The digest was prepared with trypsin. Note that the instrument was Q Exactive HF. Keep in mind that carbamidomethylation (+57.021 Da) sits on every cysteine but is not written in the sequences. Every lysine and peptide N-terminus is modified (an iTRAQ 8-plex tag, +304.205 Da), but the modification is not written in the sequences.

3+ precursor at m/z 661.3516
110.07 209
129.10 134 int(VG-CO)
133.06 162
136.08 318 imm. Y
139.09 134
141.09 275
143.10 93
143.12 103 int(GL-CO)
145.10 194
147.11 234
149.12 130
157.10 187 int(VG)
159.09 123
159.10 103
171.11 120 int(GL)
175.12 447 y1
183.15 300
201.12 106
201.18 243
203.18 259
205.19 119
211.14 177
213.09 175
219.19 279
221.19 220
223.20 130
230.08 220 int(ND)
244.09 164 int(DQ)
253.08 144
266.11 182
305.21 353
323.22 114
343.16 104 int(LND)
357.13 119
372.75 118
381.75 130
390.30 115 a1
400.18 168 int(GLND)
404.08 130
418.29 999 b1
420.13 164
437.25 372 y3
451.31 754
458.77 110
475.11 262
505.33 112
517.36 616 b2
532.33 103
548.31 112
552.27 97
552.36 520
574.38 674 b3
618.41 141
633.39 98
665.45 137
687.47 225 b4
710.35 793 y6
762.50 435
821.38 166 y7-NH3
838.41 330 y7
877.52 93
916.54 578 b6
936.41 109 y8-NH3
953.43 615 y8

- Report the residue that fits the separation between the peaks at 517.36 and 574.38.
  It works out to 57.02, which fits glycine (G) (residue mass 57.02).

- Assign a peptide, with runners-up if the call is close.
  LVGLNDLDQGSEYVR, confident, 99%

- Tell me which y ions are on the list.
  y1, y3, y6, y7 and y8.

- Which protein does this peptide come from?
  alpha-amylase (C7M84_003333, A0A3R7PV51), residues 181 to 195; it is shared, with other genes numbering 2.

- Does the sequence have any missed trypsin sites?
  It has none.

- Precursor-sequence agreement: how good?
  Referenced to the computed m/z of 661.3547, the error is -4.7 ppm.